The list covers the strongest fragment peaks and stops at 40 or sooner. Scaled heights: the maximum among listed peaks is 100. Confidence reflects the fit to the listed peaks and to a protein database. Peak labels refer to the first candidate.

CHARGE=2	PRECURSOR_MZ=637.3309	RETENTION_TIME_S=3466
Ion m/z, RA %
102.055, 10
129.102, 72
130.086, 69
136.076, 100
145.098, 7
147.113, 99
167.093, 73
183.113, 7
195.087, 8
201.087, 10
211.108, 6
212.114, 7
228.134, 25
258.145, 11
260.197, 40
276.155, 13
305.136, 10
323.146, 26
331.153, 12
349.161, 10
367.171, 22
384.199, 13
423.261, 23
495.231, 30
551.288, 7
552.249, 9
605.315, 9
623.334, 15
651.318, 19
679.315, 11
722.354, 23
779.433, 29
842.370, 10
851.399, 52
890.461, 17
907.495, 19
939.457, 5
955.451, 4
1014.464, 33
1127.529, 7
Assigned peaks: 147.11 is y1 +K | 260.20 is y2 +L | 423.26 is y3 +Y | 623.33 is y5 +AE | 779.43 is y7 +GV | 907.50 is y8 +Q | 551.29 is y9++ +H[+57.0215] | 367.17 is b3 +ATH[+57.0215] | 495.23 is b4 +Q | 552.25 is b5 +G | 651.32 is b6 +V | 722.35 is b7 +A | 851.40 is b8 +E | 1014.46 is b9 +Y | 1127.53 is b10 +L | 129.10 is y1-H2O | 130.09 is y1-NH3 | 890.46 is y8-NH3 | 349.16 is b3-H2O | 145.10 is a2 | 201.09 is AE internal | 228.13 is GVA internal | 323.15 is H[+57.0215]Q internal | 102.06 is E immonium | 136.08 is Y immonium
Best hit: ATH[+57.0215]QGVAEYLK, probability 0.85
Modified residues: carbamidomethylation on H3 | Elemental formula: C56H88N16O18 | Error: +0.8 ppm | Bonds covered: 9 of 10 | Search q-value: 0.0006 | Protein: Alkyl hydroperoxide reductase C (ahpC, P21762) | Order not fixed by the main ion series: A1-T2

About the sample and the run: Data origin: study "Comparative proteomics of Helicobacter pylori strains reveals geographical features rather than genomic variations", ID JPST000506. Sample details: organism: Helicobacter pylori. Protease used: trypsin.